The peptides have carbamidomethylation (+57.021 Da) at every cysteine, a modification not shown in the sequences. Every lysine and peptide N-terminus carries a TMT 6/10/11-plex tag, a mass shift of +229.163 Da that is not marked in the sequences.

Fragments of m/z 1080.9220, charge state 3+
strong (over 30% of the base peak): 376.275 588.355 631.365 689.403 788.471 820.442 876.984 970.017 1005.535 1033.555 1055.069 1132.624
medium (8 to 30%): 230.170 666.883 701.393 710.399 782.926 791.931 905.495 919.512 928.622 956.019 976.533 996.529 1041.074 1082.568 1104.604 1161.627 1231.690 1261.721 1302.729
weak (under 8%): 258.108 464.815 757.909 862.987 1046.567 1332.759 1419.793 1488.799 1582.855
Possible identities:
#1 KELVSMDASYGLGEAVVGGMVTPDK (99%)
Mods: only the fixed ones; Theoretical neutral mass: 3239.7390 Da; Matched intensity: 96%; Cleavages seen: 18 of 24; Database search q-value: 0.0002; Protein: Phosphoenolpyruvate synthase (DQK91_06945, A0A6P1ZK04); Position in protein: 328-352; Observed mass: 3239.744 Da; Residues the ladder does not order: K1-V4, S5-D7, P23-D24
Peak assignments: {"230.170": "cleaved tag", "258.108": "int GEA", "376.275": "y1+", "464.815": "b4++", "588.355": "y3+", "631.365": "b7++", "666.883": "b8++", "689.403": "y4+", "701.393": "b9-H2O++", "710.399": "b9++", "782.926": "b10-H2O++", "788.471": "y5+", "791.931": "b10++", "820.442": "b11++", "876.984": "b12++", "905.495": "b13++", "919.512": "y6+", "928.622": "b4+", "970.017": "b14++", "976.533": "y7+", "996.529": "b15-H2O++", "1005.535": "b15++", "1033.555": "y8+", "1055.069": "b16++", "1104.604": "b17++", "1132.624": "y9+", "1161.627": "b19++", "1231.690": "y10+", "1261.721": "b7+", "1302.729": "y11+", "1332.759": "b8+", "1419.793": "b9+", "1488.799": "y13+", "1582.855": "b10+"}

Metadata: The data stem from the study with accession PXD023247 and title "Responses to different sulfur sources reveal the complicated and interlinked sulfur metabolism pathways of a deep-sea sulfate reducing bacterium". Sample origin: Oceanidesulfovibrio marinus. Sample conditions: run type: fraction series; strain: CS1; material: cells. Digested with trypsin. Fragmentation: HCD; instrument: Q Exactive Plus.